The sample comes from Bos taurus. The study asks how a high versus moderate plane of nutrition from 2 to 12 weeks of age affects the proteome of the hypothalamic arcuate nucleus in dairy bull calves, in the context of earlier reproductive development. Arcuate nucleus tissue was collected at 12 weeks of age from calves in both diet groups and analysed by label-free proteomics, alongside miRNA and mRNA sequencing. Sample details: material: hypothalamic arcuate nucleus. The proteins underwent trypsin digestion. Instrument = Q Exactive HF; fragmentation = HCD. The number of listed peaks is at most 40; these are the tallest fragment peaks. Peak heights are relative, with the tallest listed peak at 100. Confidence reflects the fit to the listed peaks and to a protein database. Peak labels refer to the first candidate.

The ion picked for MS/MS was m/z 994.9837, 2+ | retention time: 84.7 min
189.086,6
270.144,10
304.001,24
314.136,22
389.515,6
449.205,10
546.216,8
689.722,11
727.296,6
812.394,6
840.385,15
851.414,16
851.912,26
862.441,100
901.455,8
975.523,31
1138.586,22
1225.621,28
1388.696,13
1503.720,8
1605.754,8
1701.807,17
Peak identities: 862.441 (y7), 975.523 (y8), 1138.586 (y9), 1225.621 (y10), 1388.696 (y11), 1503.720 (y12), 1701.807 (y14), 851.414 (y14^2+), 189.086 (b2), 270.144 (b3-18), 314.136 (internal PTD), 727.296 (internal PTDYSY), 851.912 (y14^2+ isotope)
Best candidate: TSVPTDYSYLPENSFIR [99%]
PTMs: none
Formula: C90H133N21O30
Precursor error: +0.1 ppm
Measured neutral mass: 1987.953 Da